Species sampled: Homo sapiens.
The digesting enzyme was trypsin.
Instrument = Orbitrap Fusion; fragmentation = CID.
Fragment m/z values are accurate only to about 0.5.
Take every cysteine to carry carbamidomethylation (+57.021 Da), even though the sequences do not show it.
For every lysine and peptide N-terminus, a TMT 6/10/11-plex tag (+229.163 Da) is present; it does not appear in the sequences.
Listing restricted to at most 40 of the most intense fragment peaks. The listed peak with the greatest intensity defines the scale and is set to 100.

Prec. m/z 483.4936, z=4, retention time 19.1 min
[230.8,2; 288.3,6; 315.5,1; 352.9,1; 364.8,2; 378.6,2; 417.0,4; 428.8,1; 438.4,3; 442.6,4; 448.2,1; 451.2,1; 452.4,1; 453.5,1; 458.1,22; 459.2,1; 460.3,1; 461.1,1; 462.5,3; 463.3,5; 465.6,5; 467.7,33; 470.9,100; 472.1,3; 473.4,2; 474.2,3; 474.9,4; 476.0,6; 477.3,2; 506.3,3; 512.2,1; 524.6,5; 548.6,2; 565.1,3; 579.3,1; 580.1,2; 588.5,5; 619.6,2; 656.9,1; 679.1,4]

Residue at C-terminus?
Arginine, symbol R.

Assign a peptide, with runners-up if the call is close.
  M[Oxidation]ELHQLTEEDRER, 0.99

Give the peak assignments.
* 288.3 = y4++
* 467.7 = y7++
* 506.3 = b2
* 588.5 = y9++
* 679.1 = b9++

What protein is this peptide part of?
Nesprin-2 (SYNE2, Q8WXH0), residues 1669 to 1681.

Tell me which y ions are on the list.
y4, y7 and y9.

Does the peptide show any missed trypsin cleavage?
Yes, 1: after R11.